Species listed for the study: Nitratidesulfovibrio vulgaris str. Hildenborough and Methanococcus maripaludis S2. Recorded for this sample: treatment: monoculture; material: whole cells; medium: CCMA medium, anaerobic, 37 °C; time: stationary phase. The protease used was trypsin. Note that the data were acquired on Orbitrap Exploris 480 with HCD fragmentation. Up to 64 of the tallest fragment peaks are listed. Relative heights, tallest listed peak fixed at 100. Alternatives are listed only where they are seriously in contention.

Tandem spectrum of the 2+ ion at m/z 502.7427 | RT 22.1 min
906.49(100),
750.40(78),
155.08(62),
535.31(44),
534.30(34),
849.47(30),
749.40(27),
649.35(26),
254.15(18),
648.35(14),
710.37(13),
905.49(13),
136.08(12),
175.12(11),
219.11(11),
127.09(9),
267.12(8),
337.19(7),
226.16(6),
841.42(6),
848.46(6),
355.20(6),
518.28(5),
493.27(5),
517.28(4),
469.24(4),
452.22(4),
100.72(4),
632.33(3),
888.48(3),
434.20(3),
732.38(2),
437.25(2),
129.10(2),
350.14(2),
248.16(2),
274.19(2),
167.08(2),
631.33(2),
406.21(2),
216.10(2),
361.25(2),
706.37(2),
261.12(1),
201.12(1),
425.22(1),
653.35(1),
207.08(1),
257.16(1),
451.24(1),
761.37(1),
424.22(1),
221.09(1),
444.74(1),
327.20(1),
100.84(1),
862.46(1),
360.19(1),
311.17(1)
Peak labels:
248.16 → y_2 +TK
361.25 → y_3 +L
653.35 → y_5 +YE
710.37 → y_6 +G
841.42 → y_7 +M
129.10 → y_1-H2O
267.12 → a_2
136.08 → imm. Y
Putative peptide: YMGYELTK (probable)
Modifications: none
Monoisotopic mass: 1003.4685 Da
Mass error: +2.4 ppm
Bond coverage: 5 of 7
Source protein: Uracil phosphoribosyltransferase (upp, Q6LZE9)
Residues whose order the peaks leave open: Y4-E5, T7-K8